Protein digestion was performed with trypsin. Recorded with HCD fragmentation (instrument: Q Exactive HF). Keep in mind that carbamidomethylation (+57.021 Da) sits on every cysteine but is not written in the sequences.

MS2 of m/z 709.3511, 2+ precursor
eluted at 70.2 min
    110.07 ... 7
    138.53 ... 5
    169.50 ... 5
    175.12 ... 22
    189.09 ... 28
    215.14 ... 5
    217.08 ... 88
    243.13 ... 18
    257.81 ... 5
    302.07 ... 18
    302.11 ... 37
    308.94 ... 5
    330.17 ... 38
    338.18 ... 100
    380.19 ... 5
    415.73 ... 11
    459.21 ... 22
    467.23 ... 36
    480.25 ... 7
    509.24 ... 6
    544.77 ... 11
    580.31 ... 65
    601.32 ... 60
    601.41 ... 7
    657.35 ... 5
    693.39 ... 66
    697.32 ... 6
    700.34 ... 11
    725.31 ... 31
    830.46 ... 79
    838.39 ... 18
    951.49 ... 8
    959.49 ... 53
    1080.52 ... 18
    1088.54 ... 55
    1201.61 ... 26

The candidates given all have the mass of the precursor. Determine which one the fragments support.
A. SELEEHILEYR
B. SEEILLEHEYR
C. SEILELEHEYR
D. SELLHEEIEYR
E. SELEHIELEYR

The answer is A.

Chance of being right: 99%
Annotation: y2 at 338.18; b2 at 217.08; y6 at 830.46; y5 at 693.39; y4 at 580.31; y9²⁺ at 601.32; y8 at 1088.54; y7 at 959.49; b3 at 330.17; y3 at 467.23; b6 at 725.31; a2 at 189.09; y9 at 1201.61; y1 at 175.12; b4 at 459.21; b9 at 1080.52; int. EL at 243.13; b7 at 838.39; y6²⁺ at 415.73; precursor-H2O²⁺ at 700.34; y8²⁺ at 544.77; b8 at 951.49; imm H at 110.07; y7²⁺ at 480.25; int. LEEH at 509.24; int. EHI at 380.19; int. EL-CO at 215.14